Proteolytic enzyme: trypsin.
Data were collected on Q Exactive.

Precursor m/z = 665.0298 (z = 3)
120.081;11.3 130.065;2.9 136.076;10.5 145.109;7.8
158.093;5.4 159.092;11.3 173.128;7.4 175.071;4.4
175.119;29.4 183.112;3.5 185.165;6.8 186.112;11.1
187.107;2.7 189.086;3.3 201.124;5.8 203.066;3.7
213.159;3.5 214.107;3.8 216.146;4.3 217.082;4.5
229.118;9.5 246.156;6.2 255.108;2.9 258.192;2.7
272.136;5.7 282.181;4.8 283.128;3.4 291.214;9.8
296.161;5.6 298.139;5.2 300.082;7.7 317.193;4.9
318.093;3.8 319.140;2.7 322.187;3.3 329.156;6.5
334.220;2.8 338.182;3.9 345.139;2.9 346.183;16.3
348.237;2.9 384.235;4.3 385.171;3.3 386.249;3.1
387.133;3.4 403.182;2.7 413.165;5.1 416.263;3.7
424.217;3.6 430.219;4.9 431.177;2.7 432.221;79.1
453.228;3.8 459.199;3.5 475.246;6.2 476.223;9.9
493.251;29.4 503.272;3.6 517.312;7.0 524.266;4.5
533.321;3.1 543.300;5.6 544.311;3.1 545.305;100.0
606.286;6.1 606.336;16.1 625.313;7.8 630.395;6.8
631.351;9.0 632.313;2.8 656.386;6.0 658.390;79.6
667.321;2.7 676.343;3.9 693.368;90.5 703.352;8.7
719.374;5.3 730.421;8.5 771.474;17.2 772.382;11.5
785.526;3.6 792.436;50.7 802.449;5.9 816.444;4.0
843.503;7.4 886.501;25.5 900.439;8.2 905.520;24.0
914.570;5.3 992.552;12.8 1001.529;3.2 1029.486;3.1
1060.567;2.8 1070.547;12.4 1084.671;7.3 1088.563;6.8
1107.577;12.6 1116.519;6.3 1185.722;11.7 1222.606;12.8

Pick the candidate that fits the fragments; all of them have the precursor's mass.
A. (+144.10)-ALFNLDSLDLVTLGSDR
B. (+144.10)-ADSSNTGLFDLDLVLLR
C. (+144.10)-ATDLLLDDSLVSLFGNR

C. For the b and y ions, the match counts are 2 for A, 2 for B and 19 for C.

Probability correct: 99%
What each peak is: 120.081 [F immonium] | 145.109 [intact tag] | 158.093 [y1-NH3] | 173.128 [SL-CO internal] | 175.071 [DS-CO internal] | 175.119 [y1] | 183.112 [SL-H2O internal] | 185.165 [LV-CO internal] | 187.107 [VS internal] | 189.086 [TD-CO internal] | 201.124 [SL internal] | 203.066 [DS internal] | 213.159 [LV internal] | 216.146 [b1] | 217.082 [TD internal] | 229.118 [DL internal] | 272.136 [y2-NH3] | 300.082 [DDS-H2O internal] | 317.193 [b2] | 318.093 [DDS internal] | 319.140 [FGN internal] | 329.156 [y3-NH3] | 338.182 [y6-H2O^2+] | 346.183 [y3] | 431.177 [LDDS internal] | 432.221 [b3] | 476.223 [y4-NH3] | 493.251 [y4] | 517.312 [a4] | 545.305 [b4] | 606.336 [y5] | 630.395 [a5] | 658.390 [b5] | 676.343 [y6-NH3] | 693.368 [y6] | 771.474 [b6] | 792.436 [y7] | 886.501 [b7] | 905.520 [y8] | 992.552 [y9] | 1001.529 [b8] | 1060.567 [a9] | 1070.547 [b9-H2O] | 1088.563 [b9] | 1107.577 [y10] | 1222.606 [y11]